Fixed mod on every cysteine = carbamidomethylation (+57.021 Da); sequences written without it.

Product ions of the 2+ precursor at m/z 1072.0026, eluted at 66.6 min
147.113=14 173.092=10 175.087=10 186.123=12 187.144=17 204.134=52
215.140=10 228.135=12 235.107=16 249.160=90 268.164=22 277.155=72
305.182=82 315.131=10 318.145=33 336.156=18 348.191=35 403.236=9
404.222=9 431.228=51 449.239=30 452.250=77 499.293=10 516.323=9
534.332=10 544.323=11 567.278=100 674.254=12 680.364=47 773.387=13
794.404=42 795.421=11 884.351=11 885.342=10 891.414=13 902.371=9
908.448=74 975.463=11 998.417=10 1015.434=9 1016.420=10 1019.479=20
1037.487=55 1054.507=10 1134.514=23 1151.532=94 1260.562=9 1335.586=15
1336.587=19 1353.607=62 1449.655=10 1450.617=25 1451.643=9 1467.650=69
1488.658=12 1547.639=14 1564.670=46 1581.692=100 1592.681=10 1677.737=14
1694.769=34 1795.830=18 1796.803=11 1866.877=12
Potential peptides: {"LYATLNNW(ox)NENNLDFTGK": "90%"}
Theoretical neutral mass: 2142.0018 Da; Precursor error: -5.2 ppm; Intensity explained: 85%; Source protein: Putative lipoprotein (PBR_1964, D8DWD4); Location: 247-264; Species: Segatella baroniae
Assigned peaks: y1 at 147.113 | y2 at 204.134 | y3 at 305.182 | y4 at 452.250 | y5 at 567.278 | y6 at 680.364 | y7 at 794.404 | y8 at 908.448 | y9 at 1037.487 | y10 at 1151.532 | y11 at 1353.607 | y12 at 1467.650 | y13 at 1581.692 | y14 at 1694.769 | y15 at 1795.830 | y16 at 1866.877 | b2 at 277.155 | b3 at 348.191 | b4 at 449.239 | y2-H2O at 186.123 | y8-NH3 at 891.414 | y9-H2O at 1019.479 | y10-NH3 at 1134.514 | y11-H2O at 1335.586 | y11-NH3 at 1336.587 | y12-NH3 at 1450.617 | y13-NH3 at 1564.670 | y14-NH3 at 1677.737 | b4-H2O at 431.228 | b7-NH3 at 773.387 | b8-NH3 at 975.463 | a2 at 249.160 | internal-AT at 173.092 | internal-TL-CO at 187.144 | internal-TL at 215.140 | internal-LN at 228.135 | internal-YA at 235.107 | internal-YAT-H2O at 318.145 | internal-YAT at 336.156

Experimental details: Material from Segatella baroniae B14 was analysed. Experimental condition: strain: B14; material: cells; medium: M2-B. Proteins were digested with trypsin. Note that the data were acquired on Q Exactive HF with HCD fragmentation.